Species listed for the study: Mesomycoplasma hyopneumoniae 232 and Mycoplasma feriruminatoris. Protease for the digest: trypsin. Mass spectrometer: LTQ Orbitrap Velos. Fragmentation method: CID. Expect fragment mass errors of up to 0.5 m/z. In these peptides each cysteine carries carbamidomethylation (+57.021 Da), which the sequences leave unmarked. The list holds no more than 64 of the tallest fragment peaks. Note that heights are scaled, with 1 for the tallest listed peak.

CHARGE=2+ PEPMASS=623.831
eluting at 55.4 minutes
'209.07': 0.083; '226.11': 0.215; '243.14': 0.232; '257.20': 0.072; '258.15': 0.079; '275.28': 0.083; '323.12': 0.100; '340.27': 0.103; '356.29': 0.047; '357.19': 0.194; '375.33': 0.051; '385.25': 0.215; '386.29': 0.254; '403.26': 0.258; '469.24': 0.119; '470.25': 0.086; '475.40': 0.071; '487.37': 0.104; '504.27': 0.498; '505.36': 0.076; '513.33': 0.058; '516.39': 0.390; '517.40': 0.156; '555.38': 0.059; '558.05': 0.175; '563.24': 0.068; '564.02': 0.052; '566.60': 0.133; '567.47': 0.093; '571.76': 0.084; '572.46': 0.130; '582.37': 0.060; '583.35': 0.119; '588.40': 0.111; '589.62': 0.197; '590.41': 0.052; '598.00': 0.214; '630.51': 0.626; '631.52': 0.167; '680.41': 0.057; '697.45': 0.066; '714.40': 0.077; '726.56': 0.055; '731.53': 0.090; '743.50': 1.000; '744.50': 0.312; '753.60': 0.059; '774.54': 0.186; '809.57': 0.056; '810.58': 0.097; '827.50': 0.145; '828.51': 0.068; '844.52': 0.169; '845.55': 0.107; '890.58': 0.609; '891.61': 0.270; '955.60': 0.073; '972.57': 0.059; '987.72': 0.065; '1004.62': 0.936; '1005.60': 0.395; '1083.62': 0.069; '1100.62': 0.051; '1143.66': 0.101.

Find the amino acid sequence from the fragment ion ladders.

A precursor at m/z 623.831 with charge 2+ means a neutral mass of 1245.647 Da.

y ladder (C-terminus first), start = water + proton (19.018):
y2 275.28: +256.26 = tentatively K/Q + K/Q
y3 403.26: +127.98 = K/Q
y4 516.39: +113.13 = L/I
y5 630.51: +114.12 = N
y6 743.50: +112.99 = L/I
y7 890.58: +147.08 = F
y8 1004.62: +114.04 = N
From the last y ion up to MH+: 242.03 = possibly E + L/I, or K/Q + N (order not shown)

We read the b series from the N-terminus, starting from a proton (1.007):
b2 243.14: +242.13 = possibly E + L/I, or K/Q + N (order not shown)
b3 357.19: +114.05 = N
b4 504.27: +147.08 = F
b6 731.53: +227.26 = possibly A + R, or K/Q + V, or L/I + N (order not shown)
b7 844.52: +112.99 = L/I
b8 972.57: +128.05 = K/Q
b9 1100.62: +128.05 = K/Q
Remaining mass between the last b ion and MH+ - H2O: 128.02 = K/Q

These singly charged ions give only part of the sequence: [242.13]NFLNL(K/Q)(K/Q)(K/Q). Leu and Ile weigh the same, so both are written L.

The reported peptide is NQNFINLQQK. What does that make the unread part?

Gap 242.13 -> NQ (242.102)
Peptide mass: 1245.647 Da (calculated).

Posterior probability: 99%
Assigned peaks: 275.28 y2, 403.26 y3, 516.39 y4, 630.51 y5, 743.50 y6, 890.58 y7, 1004.62 y8, 243.14 b2, 357.19 b3, 504.27 b4, 731.53 b6, 844.52 b7, 972.57 b8, 1100.62 b9, 257.20 y2-H2O, 258.15 y2-NH3, 385.25 y3-H2O, 386.29 y3-NH3, 726.56 y6-NH3, 987.72 y8-NH3, 226.11 b2-NH3, 340.27 b3-NH3, 487.37 b4-NH3, 714.40 b6-NH3, 827.50 b7-NH3, 955.60 b8-NH3, 1083.62 b9-NH3, 505.36 b4 iso1, 517.40 y4 iso1, 631.52 y5 iso1, 744.50 y6 iso1, 828.51 b7-NH3 iso1, 845.55 b7 iso1, 891.61 y7 iso1, 1005.60 y8 iso1